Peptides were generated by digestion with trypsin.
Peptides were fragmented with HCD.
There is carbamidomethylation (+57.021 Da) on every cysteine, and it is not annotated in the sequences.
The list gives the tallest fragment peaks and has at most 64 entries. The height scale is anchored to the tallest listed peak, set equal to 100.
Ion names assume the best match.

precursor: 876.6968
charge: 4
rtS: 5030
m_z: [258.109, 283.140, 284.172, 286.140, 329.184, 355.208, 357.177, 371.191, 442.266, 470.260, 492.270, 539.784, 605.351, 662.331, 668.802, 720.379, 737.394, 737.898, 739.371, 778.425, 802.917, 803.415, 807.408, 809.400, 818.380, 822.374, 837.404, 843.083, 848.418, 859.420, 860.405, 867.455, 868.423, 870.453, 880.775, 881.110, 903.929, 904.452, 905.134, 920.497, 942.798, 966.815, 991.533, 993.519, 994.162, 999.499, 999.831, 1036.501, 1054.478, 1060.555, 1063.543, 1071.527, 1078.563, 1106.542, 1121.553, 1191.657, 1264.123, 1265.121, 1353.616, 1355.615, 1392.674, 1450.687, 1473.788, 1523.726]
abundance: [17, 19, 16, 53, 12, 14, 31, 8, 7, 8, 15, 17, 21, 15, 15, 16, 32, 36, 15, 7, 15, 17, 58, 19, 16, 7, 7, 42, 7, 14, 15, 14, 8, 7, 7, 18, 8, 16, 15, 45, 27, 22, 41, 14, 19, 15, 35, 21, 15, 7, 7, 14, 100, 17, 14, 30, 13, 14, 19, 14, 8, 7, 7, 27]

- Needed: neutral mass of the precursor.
  Take the m/z, subtract 1.00728, multiply what remains by 4, and you get 3502.758 Da.

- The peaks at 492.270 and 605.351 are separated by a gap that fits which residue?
  Gap 113.081: leucine or isoleucine (L/I), residue mass 113.084.

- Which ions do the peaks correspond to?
  internal-ADA (258.109) | internal-PNA (283.140) | y2 (284.172) | internal-VAD (286.140) | internal-LTN (329.184) | y3 (355.208) | internal-VADA (357.177) | internal-ADAL (371.191) | y4 (492.270) | y10++ (539.784) | y5 (605.351) | y6 (720.379) | y14++ (737.394) | y14++ isotope (737.898) | y15++ (802.917) | y15++ isotope (803.415) | y7 (807.408) | y24+++ (843.083) | y25+++ (880.775) | y25+++ isotope (881.110) | y26+++ (904.452) | y8 (920.497) | y27+++ (942.798) | y9 (991.533) | y29+++ (999.499) | y29+++ isotope (999.831) | y10-H2O (1060.555) | y20++ (1071.527) | y10 (1078.563) | b22++ (1121.553) | y11 (1191.657) | y24++ (1264.123) | y14 (1473.788)

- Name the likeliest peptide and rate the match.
  1. GHGKKVADALTNAVAHVDDMPNALSALSDLHAHK (very high, 99%)

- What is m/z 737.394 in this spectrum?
  What appears at m/z 737.394 is y14++, namely the last 14 residues (PNALSALSDLHAHK), charge 2+.

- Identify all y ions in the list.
  y2, y3, y4, y5, y6, y7, y8, y9, y10, y11, y14, y15, y20, y24, y25, y26, y27 and y29.